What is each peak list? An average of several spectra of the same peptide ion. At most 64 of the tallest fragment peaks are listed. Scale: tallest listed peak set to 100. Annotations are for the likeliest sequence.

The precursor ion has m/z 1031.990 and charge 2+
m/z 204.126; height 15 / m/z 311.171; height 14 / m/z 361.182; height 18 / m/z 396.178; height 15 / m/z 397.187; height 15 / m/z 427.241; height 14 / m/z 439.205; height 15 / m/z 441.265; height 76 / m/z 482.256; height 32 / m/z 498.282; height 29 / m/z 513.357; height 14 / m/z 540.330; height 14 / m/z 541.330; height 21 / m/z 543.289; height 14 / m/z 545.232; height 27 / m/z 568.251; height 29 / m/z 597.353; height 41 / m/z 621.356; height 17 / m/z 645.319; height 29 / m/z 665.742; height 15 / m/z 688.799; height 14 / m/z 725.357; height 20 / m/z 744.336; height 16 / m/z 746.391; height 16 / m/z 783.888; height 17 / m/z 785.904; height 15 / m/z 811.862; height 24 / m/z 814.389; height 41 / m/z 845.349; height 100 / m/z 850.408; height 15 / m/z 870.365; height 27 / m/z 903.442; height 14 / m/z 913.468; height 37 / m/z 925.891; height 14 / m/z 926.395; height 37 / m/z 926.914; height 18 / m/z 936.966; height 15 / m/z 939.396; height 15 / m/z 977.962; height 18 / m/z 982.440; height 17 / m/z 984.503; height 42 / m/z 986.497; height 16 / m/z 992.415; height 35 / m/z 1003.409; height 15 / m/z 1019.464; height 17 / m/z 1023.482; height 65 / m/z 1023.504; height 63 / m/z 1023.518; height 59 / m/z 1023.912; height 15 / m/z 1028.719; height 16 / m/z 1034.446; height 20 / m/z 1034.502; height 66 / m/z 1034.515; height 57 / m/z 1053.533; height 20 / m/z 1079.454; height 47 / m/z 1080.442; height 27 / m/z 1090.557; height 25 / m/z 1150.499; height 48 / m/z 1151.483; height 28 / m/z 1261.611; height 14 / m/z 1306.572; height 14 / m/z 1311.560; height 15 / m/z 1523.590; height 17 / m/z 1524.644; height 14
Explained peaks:
ion	m/z
y4	568.251
y7	845.349
y8	992.415
y9	1079.454
y10	1150.499
y12	1306.572
y17^2	925.891
y18^2	982.440
b4	441.265
b5	540.330
b6	597.353
b8	814.389
b9	913.468
b10	984.503
b11-H2O	1053.533
y9 isotope	1080.442
y10 isotope	1151.483
Assignment: VILDVGC[+57.0215]GVASFGGYMFDR - 99%
Formula: C92H139N23O27S2 | Theoretical neutral mass: 2061.9652 Da | Share of listed intensity explained: 37% | Bonds covered: 12 of 18

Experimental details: The sample is from Zea mays. Fragmented by CID.